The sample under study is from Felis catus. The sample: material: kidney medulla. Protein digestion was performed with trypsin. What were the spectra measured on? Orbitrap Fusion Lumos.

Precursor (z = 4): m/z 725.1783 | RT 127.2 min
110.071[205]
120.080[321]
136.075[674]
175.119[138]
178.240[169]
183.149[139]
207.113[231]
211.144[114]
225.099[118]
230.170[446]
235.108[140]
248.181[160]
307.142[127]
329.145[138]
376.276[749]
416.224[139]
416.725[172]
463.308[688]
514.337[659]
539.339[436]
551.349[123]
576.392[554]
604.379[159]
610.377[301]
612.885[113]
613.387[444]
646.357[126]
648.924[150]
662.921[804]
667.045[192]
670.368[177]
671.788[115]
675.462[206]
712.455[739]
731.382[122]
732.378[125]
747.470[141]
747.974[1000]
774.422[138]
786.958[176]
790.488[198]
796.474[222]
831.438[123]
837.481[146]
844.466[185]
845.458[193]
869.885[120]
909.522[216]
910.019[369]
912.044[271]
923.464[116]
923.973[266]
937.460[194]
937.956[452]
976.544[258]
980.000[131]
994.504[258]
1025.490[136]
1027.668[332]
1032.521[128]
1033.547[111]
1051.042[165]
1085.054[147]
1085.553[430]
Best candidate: [TMT6plex]-K[TMT6plex]QNVVPTVVAVGGDVDADVLSK[TMT6plex] (99%)
Share of listed intensity explained: 45%
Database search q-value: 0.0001
Assignments: cleaved tag (230.17); internal-VGGD (329.15); y1 (376.28); y2 (463.31); b5^2 (514.34); y3 (576.39); b7-H2O^2 (604.38); b7^2 (613.39); b8^2 (662.92); y4 (675.46); b9^2 (712.46); b10^2 (747.97); y5 (790.49); b14^2 (912.04); y7 (976.54); b5 (1027.67)